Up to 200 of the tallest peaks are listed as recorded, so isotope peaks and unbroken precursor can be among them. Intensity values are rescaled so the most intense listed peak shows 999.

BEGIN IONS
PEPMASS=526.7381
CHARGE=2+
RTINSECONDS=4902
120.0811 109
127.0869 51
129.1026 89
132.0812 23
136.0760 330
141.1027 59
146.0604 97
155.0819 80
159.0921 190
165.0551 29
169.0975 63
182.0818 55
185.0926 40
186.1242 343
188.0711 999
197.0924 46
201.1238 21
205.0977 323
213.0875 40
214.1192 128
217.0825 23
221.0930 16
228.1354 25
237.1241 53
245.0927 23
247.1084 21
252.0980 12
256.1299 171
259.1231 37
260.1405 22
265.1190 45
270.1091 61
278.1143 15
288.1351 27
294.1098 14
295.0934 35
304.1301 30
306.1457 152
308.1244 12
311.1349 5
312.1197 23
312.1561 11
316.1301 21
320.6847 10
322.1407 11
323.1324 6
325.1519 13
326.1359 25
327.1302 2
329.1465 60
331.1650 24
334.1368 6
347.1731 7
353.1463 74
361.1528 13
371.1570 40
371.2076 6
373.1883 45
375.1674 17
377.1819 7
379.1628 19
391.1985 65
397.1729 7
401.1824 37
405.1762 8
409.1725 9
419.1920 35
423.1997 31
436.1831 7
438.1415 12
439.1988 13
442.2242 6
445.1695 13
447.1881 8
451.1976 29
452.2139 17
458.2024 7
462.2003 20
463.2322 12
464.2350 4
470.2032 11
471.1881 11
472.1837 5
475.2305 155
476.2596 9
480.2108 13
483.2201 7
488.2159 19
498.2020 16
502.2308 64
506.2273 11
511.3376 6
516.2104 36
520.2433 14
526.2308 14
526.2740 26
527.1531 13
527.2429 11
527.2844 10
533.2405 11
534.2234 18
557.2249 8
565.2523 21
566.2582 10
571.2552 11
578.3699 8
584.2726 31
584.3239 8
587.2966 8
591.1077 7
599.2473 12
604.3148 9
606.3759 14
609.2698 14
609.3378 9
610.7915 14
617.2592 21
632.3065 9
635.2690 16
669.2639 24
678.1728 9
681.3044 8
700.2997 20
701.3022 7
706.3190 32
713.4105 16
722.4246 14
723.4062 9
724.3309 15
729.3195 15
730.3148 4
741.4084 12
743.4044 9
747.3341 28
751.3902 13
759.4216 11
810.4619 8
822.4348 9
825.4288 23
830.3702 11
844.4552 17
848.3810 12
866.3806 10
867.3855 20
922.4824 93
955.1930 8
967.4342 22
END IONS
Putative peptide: NVDPGTYTW (firm)
PTMs: none
Monoisotopic mass: 1051.4611 Da
Cleavages seen: 6 of 8
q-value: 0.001
From protein: 3'-5' exoribonuclease HELZ2 (HELZ2, Q9BYK8)
Position in protein: 2281-2289
Species: Homo sapiens
Measured neutral mass: 1051.462 Da
Order not shown by the fragments: N1-V2, P4-G5
Fragment matches: 136.0760 immonium Y, 159.0921 immonium W, 186.1242 a2, 197.0924 b2-NH3, 205.0977 y1, 214.1192 b2, 256.1299 int. PGT, 270.1091 int. DPG, 288.1351 y2-H2O, 304.1301 int. GTY-H2O, 306.1457 y2, 311.1349 b3-H2O, 312.1197 b3-NH3, 312.1561 int. VDP, 322.1407 int. GTY, 329.1465 b3, 371.1570 int. DPGT, 409.1725 b4-NH3, 419.1920 int. PGTY, 451.1976 y3-H2O, 483.2201 b5, 520.2433 int. PGTYT, 584.2726 b6, 609.2698 y5-H2O, 706.3190 y6-H2O, 724.3309 y6, 729.3195 b7-H2O, 747.3341 b7, 830.3702 b8-H2O, 848.3810 b8

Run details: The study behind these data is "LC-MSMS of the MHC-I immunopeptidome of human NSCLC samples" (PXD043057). Species of origin: Homo sapiens. Recorded for this sample: material: lung tumor tissue; clinical group: non-small cell lung carcinoma; extract: MHC class I immunoprecipitation (W6/32), eluted peptides. No protease digestion was performed before the peptides were measured. Instrument: orbitrap.